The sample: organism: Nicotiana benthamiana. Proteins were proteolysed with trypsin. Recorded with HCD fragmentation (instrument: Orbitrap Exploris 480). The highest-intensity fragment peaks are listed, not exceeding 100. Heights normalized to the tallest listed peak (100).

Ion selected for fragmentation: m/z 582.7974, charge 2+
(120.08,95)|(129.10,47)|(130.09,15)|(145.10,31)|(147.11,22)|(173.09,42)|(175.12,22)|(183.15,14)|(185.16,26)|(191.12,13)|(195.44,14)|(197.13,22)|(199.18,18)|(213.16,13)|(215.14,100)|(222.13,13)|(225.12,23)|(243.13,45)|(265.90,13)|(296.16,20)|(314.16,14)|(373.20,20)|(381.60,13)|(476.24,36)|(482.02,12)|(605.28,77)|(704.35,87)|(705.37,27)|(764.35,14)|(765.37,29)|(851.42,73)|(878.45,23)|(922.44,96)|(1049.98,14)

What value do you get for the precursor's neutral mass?
From (m/z − 1.00728) × 2 we get 1163.580 Da.

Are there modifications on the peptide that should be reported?
No modifications to list.

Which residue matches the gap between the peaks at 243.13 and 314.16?
They sit 71.03 apart, and that matches alanine (A) (residue mass 71.04).

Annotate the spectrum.
y1 +R 175.12
y4 +ETA 476.24
y5 +E 605.28
y6 +V 704.35
y7 +F 851.42
y8 +A 922.44
b2 +EL 243.13
b3 +A 314.16
b2-H2O 225.12
b3-H2O 296.16
a2 215.14
internal TA-CO 145.10
internal TA 173.09
Imm-F 120.08

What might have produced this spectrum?
1. ELAFVEETAR (very strong)

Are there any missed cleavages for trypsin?
None present.

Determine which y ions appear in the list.
y1, y4, y5, y6, y7 and y8.

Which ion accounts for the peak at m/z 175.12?
The peak at m/z 175.12 belongs to y1, i.e. the last residue (R), charge 1+.

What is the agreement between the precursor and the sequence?
Calculated m/z: 582.7984; error: -1.7 ppm.